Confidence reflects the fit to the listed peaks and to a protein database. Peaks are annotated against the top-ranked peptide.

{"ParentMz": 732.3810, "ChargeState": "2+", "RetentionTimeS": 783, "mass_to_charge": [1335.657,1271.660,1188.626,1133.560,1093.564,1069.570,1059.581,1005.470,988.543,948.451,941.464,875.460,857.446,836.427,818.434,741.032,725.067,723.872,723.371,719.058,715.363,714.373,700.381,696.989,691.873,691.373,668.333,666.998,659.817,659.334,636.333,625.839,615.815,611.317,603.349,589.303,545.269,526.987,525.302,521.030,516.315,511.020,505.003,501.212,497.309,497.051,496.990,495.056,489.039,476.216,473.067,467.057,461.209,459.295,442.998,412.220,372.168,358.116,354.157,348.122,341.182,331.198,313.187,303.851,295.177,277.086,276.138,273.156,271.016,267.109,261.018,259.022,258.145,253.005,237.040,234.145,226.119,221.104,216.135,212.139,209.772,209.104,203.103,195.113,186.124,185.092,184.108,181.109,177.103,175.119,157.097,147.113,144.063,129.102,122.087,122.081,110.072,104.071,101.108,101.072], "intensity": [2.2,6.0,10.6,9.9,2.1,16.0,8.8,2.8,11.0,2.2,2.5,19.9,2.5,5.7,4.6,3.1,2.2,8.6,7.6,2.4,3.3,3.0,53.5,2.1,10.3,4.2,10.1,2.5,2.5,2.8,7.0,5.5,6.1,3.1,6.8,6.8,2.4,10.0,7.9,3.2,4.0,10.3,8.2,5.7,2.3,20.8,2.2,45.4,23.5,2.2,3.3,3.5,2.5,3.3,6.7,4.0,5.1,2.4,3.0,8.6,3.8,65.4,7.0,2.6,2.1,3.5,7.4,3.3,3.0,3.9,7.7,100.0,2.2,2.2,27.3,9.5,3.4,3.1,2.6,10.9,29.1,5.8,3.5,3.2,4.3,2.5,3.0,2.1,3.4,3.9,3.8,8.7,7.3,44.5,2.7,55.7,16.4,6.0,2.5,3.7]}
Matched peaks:
m/z 101.072: imm. Q
m/z 101.108: a1
m/z 129.102: y1-H2O
m/z 147.113: y1
m/z 212.139: b2-CH4SO
m/z 216.135: y2-H2O
m/z 234.145: y2
m/z 258.145: int(LGS)
m/z 273.156: int(SGK)
m/z 276.138: b2
m/z 313.187: y3-H2O
m/z 331.198: y3
m/z 341.182: b3-CH4SO
m/z 348.122: int(M(+15.99)EA)
m/z 412.220: b4-CH4SO
m/z 459.295: y4
m/z 461.209: int(M(+15.99)EAL)
m/z 476.216: b4
m/z 516.315: y5
m/z 525.302: b5-CH4SO
m/z 589.303: b5
m/z 603.349: y6
m/z 615.815: b12^2
m/z 636.333: y13-CH4SO^2
m/z 659.334: b13^2
m/z 659.817: y13-NH3^2
m/z 668.333: y13^2
m/z 700.381: prec-CH4SO^2
m/z 714.373: y7-NH3
m/z 723.371: prec-H2O^2
m/z 723.872: prec-NH3^2
m/z 818.434: y8
m/z 857.446: y9-H2O
m/z 875.460: y9
m/z 941.464: b10-CH4SO
m/z 948.451: b9
m/z 988.543: y10
m/z 1005.470: b10
m/z 1059.581: y11
m/z 1069.570: b11-CH4SO
m/z 1133.560: b11
m/z 1188.626: y12
m/z 1271.660: y13-CH4SO
m/z 1335.657: y13
ID: KM(+15.99)EALGSQSGKPSK
ID confidence: 99%
Modified residues: oxidation on M2
Precursor mass error: +1.7 ppm
Explained intensity: 45%
Bond coverage: 12 of 13
Neutral mass: 1462.747 Da
Residues whose order the peaks leave open: S7-Q8
Likely also present: SFHEKPQPTHEK, charge 2, m/z 732.87; its peaks: b3 372.168, b4 501.212, y5 611.317, y7 836.427, y9 1093.564

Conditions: The sample was obtained from Macrostomum lignano. Experimental condition: strain: DV1. Digested with trypsin. Instrument: Q Exactive (fragmentation by HCD).